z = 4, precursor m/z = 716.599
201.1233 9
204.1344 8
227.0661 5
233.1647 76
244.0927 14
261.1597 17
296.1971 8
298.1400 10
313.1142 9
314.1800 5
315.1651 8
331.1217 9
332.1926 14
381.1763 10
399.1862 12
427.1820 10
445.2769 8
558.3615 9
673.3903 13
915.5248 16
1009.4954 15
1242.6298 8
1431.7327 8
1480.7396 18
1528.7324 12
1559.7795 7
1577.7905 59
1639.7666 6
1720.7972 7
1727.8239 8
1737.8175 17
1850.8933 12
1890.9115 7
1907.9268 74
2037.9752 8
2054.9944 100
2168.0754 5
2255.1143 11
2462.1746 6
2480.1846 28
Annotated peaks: 204.13 [y2], 332.19 [y3], 445.28 [y4], 558.36 [y5], 673.39 [y6], 915.52 [y8], 261.16 [b2], 314.18 [y3-H2O], 315.17 [y3-NH3], 1242.63 [y11-H2O], 233.16 [a2]
Assignment: FIQDSIFGLC[Carbamidomethyl]PHM[Carbamidomethyl]TEDNKDLIQGK - very low; FIQD[Carbamidomethyl]SIFGLC[Carbamidomethyl]PHMTEDNKDLIQGK - very low; FIQDSIFGLC[Carbamidomethyl]PH[Carbamidomethyl]MTEDNKDLIQGK - very low
The peaks do not settle the modification site.
Neutral mass: 2862.367 Da

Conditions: Derived from Mus musculus. The sample: strain: NOD; material: pancreatic islets. Peptides were generated by digestion with trypsin. The instrument used was timsTOF. Processing: isotope clusters collapsed and converted to charge 1; other peaks left as measured.